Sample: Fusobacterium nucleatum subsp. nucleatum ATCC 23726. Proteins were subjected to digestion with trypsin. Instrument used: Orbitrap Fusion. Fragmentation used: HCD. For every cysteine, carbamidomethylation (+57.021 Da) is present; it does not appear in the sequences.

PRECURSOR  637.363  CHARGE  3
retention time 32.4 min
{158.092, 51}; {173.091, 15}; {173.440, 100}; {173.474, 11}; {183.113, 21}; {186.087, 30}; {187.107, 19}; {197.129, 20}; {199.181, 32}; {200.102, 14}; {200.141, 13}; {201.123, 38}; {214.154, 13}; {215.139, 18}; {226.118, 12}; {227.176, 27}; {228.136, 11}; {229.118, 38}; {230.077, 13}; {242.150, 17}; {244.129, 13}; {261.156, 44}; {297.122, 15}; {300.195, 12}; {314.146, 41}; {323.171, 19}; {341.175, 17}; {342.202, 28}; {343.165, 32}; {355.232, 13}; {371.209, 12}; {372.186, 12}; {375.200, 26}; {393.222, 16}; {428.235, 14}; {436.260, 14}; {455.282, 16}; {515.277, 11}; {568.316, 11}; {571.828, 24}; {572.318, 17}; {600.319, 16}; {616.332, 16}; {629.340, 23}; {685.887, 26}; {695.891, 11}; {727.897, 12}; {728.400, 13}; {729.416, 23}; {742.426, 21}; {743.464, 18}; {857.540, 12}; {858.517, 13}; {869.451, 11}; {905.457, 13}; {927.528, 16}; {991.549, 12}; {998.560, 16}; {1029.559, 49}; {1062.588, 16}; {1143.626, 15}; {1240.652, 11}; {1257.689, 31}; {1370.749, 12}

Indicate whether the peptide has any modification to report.
The answer is no.

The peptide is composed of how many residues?
Residue count: 17.

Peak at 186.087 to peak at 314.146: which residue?
Gap of 128.059 observed, consistent with residue mass 128.059 for glutamine (Q).

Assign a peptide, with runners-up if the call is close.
{"NAQLLIDIGDKLNIQNK": "99%"}

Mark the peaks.
158.092 a2, 186.087 b2, 244.129 y2-NH3, 261.156 y2, 297.122 b3-NH3, 314.146 b3, 342.202 internal LID, 355.232 internal QLL, 372.186 y3-NH3, 455.282 internal LLID, 571.828 y10^2, 616.332 y5, 629.340 y11^2, 685.887 y12^2, 695.891 b13-H2O^2, 729.416 y6, 742.426 y13^2, 1029.559 y9, 1240.652 y11-NH3, 1257.689 y11, 1370.749 y12

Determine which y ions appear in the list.
y2, y5, y6, y9, y10, y11, y12 and y13.

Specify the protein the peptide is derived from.
ABC transporter, solute-binding protein (potD, D5RAM6), residues 317 to 333.

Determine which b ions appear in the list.
b2 and b3.

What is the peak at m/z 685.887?
Ion y12^2 is the peak at m/z 685.887: the last 12 residues (IDIGDKLNIQNK), charge 2+.